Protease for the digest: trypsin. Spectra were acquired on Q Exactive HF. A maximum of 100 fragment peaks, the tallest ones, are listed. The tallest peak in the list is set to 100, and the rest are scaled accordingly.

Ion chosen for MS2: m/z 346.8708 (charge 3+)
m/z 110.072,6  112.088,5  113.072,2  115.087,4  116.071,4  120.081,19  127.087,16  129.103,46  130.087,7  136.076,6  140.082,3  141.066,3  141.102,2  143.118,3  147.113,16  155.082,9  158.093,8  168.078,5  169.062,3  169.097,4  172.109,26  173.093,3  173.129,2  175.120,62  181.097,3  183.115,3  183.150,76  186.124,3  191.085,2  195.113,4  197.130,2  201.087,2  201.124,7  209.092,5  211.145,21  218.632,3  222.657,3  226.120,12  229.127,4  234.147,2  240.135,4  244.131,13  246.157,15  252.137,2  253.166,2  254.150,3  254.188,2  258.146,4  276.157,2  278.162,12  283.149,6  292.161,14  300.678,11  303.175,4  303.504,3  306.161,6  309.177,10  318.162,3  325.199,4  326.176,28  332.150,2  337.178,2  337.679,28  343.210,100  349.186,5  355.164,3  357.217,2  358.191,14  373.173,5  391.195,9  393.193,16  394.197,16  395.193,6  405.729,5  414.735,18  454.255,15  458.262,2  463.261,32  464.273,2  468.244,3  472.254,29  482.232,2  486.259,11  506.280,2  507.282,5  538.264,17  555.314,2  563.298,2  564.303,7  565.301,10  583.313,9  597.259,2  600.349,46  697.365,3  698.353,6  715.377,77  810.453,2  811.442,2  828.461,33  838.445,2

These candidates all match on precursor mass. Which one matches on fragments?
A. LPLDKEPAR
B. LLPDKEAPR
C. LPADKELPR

A, that is, LPLDKEPAR. Number of matched b and y ions: 13 for A, 9 for B and 5 for C.

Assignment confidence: almost certain
Peak labels:
| m/z | ion |
|---|---|
| 112.088 | Imm-R-NH3 |
| 141.102 | internal-PA-CO |
| 158.093 | y1-NH3+ |
| 169.097 | internal-PA |
| 172.109 | y3++ |
| 175.120 | y1+ |
| 183.150 | a2+ |
| 211.145 | b2+ |
| 240.135 | internal-KE-H2O |
| 244.131 | internal-DK |
| 246.157 | y2+ |
| 258.146 | internal-KE |
| 300.678 | y5++ |
| 309.177 | y8+++ |
| 325.199 | y3-H2O+ |
| 343.210 | y3+ |
| 349.186 | y6-H2O++ |
| 355.164 | internal-DKE-H2O |
| 357.217 | internal-LDK |
| 358.191 | y6++ |
| 373.173 | internal-DKE |
| 405.729 | y7-H2O++ |
| 414.735 | y7++ |
| 454.255 | y8-H2O++ |
| 463.261 | y8++ |
| 472.254 | y4+ |
| 486.259 | internal-LDKE |
| 583.313 | internal-PLDKE |
| 600.349 | y5+ |
| 697.365 | y6-H2O+ |
| 698.353 | y6-NH3+ |
| 715.377 | y6+ |
| 810.453 | y7-H2O+ |
| 811.442 | y7-NH3+ |
| 828.461 | y7+ |